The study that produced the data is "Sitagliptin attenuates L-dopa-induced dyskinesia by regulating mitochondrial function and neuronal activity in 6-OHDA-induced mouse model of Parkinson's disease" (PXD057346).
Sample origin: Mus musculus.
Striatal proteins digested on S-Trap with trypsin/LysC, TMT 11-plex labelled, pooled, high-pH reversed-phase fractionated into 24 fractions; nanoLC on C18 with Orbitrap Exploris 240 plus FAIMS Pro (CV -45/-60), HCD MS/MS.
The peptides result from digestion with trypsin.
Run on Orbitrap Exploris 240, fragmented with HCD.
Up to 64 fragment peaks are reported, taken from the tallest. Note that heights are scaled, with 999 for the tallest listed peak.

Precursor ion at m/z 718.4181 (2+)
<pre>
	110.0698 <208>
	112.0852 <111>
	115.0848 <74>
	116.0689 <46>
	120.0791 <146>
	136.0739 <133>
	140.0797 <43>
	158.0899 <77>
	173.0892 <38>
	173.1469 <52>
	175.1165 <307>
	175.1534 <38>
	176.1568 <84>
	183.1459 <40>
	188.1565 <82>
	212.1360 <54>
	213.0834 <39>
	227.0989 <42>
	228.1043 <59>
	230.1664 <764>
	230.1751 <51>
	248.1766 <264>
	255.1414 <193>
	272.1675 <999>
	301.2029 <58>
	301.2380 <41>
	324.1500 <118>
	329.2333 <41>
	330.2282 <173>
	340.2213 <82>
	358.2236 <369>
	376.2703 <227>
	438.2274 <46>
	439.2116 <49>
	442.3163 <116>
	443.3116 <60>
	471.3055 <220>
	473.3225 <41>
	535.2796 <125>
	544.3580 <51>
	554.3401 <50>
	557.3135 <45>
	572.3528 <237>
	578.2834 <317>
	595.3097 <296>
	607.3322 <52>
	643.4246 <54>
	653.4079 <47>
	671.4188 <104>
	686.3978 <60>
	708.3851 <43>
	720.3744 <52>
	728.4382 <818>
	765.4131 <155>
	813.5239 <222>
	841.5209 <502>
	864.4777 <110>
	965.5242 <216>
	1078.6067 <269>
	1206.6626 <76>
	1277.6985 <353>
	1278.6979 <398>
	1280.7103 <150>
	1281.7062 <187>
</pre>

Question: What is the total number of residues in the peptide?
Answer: The peptide has 11 residues.

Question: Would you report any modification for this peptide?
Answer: Yes, it is modified: a TMT 6/10/11-plex tag on the N-terminus.

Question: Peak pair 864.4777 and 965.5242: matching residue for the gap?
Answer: Gap of 101.0465 observed, consistent with residue mass 101.0477 for threonine (T).

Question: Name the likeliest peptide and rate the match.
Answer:
* (tmt)-QLTVGLPPEPR - 99%

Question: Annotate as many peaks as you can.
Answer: {"175.1165": "y(1)", "272.1675": "y(2)", "595.3097": "y(5)", "765.4131": "y(7)", "864.4777": "y(8)", "965.5242": "y(9)", "1078.6067": "y(10)", "358.2236": "b(1)", "471.3055": "b(2)", "572.3528": "b(3)", "671.4188": "b(4)", "728.4382": "b(5)", "841.5209": "b(6)", "158.0899": "y(1)-NH3", "255.1414": "y(2)-NH3", "578.2834": "y(5)-NH3", "554.3401": "b(3)-H2O", "653.4079": "b(4)-H2O", "330.2282": "a(1)", "443.3116": "a(2)", "544.3580": "a(3)", "643.4246": "a(4)", "813.5239": "a(6)", "227.0989": "int(PE)", "324.1500": "int(PPE)", "112.0852": "R-NH3 immonium", "230.1664": "tag ion"}